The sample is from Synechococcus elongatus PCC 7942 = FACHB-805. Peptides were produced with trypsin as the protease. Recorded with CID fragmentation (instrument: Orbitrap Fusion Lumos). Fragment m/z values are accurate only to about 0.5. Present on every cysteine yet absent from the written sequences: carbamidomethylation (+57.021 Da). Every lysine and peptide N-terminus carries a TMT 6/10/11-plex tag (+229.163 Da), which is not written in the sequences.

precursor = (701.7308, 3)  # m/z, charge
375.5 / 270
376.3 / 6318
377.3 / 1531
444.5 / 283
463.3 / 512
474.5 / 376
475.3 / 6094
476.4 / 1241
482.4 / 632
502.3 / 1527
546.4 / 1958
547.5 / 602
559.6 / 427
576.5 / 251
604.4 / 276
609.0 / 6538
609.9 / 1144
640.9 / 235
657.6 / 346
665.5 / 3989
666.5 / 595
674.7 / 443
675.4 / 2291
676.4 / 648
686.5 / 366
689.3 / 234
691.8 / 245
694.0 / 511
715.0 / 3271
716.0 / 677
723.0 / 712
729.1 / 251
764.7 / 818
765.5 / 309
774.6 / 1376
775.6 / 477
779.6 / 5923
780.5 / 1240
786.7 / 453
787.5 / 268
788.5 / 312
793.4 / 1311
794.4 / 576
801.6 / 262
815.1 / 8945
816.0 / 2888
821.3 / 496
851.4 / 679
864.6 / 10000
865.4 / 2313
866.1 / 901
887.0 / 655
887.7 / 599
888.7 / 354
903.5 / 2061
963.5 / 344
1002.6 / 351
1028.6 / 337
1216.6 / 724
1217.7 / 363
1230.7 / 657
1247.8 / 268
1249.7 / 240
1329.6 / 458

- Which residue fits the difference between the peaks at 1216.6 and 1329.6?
  Gap 113.0: leucine or isoleucine (L/I), residue mass 113.1.

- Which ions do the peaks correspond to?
  y1 376.3
y2 475.3
y3 546.4
y4 675.4
y5 774.6
y6 887.7
b5 793.4
b7++ 502.3
b9 1216.6
b9++ 609.0
b10 1329.6
b10++ 665.5
b11++ 715.0
b12++ 779.6
b13++ 815.1
b14++ 864.6
y1 iso1 377.3
y2 iso1 476.4
y3 iso1 547.5
y4 iso1 676.4
y5 iso1 775.6
b5 iso1 794.4
y6 iso1 888.7
b9 iso1 1217.7

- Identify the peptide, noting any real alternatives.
  ESM(+15.99)AEPLNVIVEAVK
How sure: firm, 99%

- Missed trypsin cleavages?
  None.